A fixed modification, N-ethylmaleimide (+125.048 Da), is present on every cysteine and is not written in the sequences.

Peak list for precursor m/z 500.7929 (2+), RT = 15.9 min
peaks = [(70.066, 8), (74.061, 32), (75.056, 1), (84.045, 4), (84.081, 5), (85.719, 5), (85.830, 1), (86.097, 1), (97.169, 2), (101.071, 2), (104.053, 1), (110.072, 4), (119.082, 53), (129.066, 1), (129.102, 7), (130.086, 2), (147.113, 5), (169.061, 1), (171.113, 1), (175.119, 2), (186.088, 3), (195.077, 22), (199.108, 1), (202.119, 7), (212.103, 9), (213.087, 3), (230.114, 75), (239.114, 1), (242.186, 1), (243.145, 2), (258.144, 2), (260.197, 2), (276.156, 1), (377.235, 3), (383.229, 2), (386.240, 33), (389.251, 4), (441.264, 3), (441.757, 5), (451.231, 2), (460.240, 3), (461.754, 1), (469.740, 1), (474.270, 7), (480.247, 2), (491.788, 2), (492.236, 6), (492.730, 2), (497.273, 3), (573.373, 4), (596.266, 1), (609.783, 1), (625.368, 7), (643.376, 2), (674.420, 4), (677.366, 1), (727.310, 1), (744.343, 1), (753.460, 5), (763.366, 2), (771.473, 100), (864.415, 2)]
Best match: TQPTALNKK
How sure: confident, 98%
Chemical formula: C43H77N13O14 | Calculated mass: 999.5713 Da | Intensity explained: 71% | Observed mass: 999.571 Da
Ions assigned:
| m/z | ion |
|---|---|
| 70.066 | immonium P |
| 74.061 | a1 |
| 84.045 | immonium Q-NH3 |
| 84.081 | immonium K-NH3 |
| 86.097 | immonium L/I |
| 101.071 | immonium Q |
| 129.102 | y1-H2O |
| 130.086 | y1-NH3 |
| 147.113 | y1 |
| 171.113 | int PT-CO |
| 199.108 | int PT |
| 202.119 | a2 |
| 212.103 | b2-H2O |
| 213.087 | b2-NH3 |
| 230.114 | b2 |
| 243.145 | int NK |
| 377.235 | y7-H2O++ |
| 383.229 | int PTAL |
| 386.240 | y7++ |
| 389.251 | y3 |
| 441.264 | y8-H2O++ |
| 441.757 | y8-NH3++ |
| 491.788 | prec-H2O++ |
| 497.273 | int PTALN |
| 573.373 | y5 |
| 625.368 | int PTALNK |
| 674.420 | y6 |
| 753.460 | y7-H2O |
| 771.473 | y7 |

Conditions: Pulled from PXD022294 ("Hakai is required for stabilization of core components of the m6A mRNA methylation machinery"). The sample was sourced from Drosophila melanogaster. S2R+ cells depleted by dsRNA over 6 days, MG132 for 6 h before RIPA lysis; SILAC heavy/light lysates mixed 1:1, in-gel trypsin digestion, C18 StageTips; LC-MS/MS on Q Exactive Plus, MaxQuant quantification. Digestion was done with trypsin. Data were collected with HCD fragmentation on Q Exactive Plus.